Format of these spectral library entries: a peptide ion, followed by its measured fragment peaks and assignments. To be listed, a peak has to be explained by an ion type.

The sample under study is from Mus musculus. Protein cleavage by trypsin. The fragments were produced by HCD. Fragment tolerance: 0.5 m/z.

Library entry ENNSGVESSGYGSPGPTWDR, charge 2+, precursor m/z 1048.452
175.12 78 y1
244.02 68 b2
484.18 63 b5-18
583.19 115 b6-18
584.18 130 b6-17
674.34 99 y5
828.39 999 y7
829.45 210 y7 13C
869.92 58 y17^2
915.50 96 y8
916.42 49 y8 13C
972.54 395 y9
973.50 138 y9 13C
1135.50 164 y10
1192.51 272 y11
1193.47 120 y11 13C
1251.50 103 b13-17
1279.57 229 y12
1280.53 140 y12 13C
1366.67 208 y13
1367.67 145 y13 13C
1478.57 42 y14-17
1495.70 104 y14
Match confidence: confident